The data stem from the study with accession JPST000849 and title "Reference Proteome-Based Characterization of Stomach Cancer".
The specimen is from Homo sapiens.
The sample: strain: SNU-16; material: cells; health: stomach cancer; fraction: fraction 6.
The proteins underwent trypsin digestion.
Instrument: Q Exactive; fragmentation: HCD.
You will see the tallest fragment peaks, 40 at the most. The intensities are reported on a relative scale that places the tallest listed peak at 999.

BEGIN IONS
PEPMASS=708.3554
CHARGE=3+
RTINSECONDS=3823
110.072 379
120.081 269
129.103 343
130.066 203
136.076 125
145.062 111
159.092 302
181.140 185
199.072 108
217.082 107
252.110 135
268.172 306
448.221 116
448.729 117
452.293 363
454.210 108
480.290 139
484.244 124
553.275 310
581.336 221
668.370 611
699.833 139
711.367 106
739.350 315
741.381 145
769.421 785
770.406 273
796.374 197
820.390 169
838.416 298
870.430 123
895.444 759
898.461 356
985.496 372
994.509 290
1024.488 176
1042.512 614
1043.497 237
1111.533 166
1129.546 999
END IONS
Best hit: GTHTGVWVGVSGSETSEALSR[+6.0201] (0.99)
Modifications: a heavy SILAC label on R21
Backbone bonds with an ion: 15 of 20
Source protein: Fatty acid synthase (FASN, P49327)
Position in protein: 102-122
Taxon: Homo sapiens
Precursor neutral mass: 2122.044 Da
Residues whose order the peaks leave open: G1-G5, A18-L19
Peaks accounted for: 110.07 is H immonium; 145.06 is int SG; 159.09 is W immonium; 181.14 is y1; 199.07 is int SE-H2O; 217.08 is int SE; 268.17 is y2; 448.22 is b9++; 452.29 is y4; 454.21 is b5; 484.24 is y9-H2O++; 553.28 is b6; 581.34 is y5; 668.37 is y6; 739.35 is b7; 769.42 is y7; 838.42 is b8; 895.44 is b9; 898.46 is y8; 985.50 is y9; 994.51 is b10; 1042.51 is y10; 1111.53 is y11-H2O; 1129.55 is y11